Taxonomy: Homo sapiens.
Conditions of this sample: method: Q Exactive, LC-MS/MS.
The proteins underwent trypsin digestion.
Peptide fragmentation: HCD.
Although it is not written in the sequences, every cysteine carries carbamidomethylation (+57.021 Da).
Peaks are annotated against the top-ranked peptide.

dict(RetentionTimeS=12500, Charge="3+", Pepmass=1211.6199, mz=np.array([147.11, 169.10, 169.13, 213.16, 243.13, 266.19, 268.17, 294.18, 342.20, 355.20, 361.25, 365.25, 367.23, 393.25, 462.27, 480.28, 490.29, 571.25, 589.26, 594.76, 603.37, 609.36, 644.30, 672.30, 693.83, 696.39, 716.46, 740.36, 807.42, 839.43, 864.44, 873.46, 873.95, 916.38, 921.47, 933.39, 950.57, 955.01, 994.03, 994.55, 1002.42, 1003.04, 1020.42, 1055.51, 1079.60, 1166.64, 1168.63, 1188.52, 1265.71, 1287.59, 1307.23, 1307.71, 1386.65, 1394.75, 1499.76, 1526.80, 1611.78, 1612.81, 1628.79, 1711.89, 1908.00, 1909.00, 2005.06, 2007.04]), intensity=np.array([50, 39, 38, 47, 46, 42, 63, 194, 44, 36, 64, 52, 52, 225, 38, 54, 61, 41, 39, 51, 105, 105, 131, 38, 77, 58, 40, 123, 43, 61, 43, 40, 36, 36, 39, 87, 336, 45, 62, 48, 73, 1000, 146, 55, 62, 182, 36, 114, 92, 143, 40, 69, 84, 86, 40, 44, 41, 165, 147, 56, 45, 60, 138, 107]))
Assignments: 147.11 y_1, 361.25 y_3, 490.29 y_4, 603.37 y_5, 716.46 y_6, 950.57 y_8, 1079.60 y_9, 1166.64 y_10, 1265.71 y_11, 1394.75 y_12, 1612.81 y_14, 1711.89 y_15, 1908.00 y_17, 2005.06 y_18, 1003.04 y_18(2+), 589.26 b_6, 933.39 b_9, 1020.42 b_10, 1188.52 b_12, 1287.59 b_13, 1386.65 b_14, 1499.76 b_15, 1628.79 b_16, 994.03 y_18-H2O(2+), 571.25 b_6-H2O, 672.30 b_7-H2O, 916.38 b_9-NH3, 1002.42 b_10-H2O, 169.10 internal PA, 213.16 internal VL, 243.13 internal LE, 268.17 internal PAV, 294.18 internal PPV, 342.20 internal VLE, 355.20 internal SPAV, 367.23 internal PAVV, 393.25 internal PPVV, 480.28 internal PPVVS, 609.36 internal PAVVLE, 1909.00 y_17 M+1
First choice: AFGPSETNESPAVVLEPPVVSMEVSEPHILETLK
Probability correct: 0.99
Molecular formula: C162H258N38O54S
Calculated monoisotopic mass: 3631.8331 Da
Mass error: +1.3 ppm
Cleavages seen: 21 of 33
Protein match: Protein SON (SON, P18583)
Location: 173-206
Protein's organism: Homo sapiens